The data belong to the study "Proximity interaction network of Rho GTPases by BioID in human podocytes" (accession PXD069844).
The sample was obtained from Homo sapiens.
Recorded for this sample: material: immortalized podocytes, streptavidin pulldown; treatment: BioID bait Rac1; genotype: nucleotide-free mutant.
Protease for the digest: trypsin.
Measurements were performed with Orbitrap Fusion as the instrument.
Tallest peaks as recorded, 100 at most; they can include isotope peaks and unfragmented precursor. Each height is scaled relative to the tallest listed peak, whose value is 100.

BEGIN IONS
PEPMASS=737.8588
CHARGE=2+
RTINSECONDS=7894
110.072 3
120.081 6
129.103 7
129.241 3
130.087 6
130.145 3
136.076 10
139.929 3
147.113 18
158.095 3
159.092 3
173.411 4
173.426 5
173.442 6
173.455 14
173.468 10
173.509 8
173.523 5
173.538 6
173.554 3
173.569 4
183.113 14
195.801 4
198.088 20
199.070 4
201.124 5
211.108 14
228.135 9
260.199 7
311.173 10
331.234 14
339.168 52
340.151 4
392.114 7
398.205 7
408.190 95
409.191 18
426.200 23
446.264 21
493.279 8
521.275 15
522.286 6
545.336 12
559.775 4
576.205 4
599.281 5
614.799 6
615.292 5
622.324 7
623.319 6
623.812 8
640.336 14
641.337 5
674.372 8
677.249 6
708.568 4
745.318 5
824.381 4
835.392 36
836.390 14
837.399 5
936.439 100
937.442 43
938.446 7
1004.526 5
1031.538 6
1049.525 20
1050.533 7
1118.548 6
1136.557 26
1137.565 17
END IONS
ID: (pyro)-QVQSLTC(cm)EVDALK
Confidence in the match: high, 99%
Modifications: cyclisation to pyroglutamate on the N-terminus and carboxymethylation on C7; Molecular formula: C62H103N15O24S; Calculated monoisotopic mass: 1473.7021 Da; Intensity explained: 77%; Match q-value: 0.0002; Protein: Vimentin (VIM, P08670); Position in protein: 322-334; Organism: Homo sapiens
Matched peaks: y1 +K = 147.11, y2 +L = 260.20, y3 +A = 331.23, y4 +D = 446.26, y5 +V = 545.34, y6 +E = 674.37, y7 +C(cm) = 835.39, y8 +T = 936.44, y9 +L = 1049.53, y10 +S = 1136.56, b2 +(pyro)-QV = 211.11, b3 +Q = 339.17, b4 +S = 426.20, b6 +LT = 640.34, y1-H2O = 129.10, y1-NH3 = 130.09, y10-H2O = 1118.55, y10-H2O^2 = 559.78, y11-H2O^2 = 623.81, b4-H2O = 408.19, b5-H2O = 521.28, b6-H2O = 622.32, a2 = 183.11, a3 = 311.17, a4 = 398.21, int SL = 201.12, int VQ = 228.14, int TC(cm)E = 392.11, b4-H2O+i = 409.19, b6+i = 641.34, y7+i = 836.39, y7+2i = 837.40, y8+i = 937.44, y8+2i = 938.45, y9+i = 1050.53, y10+i = 1137.57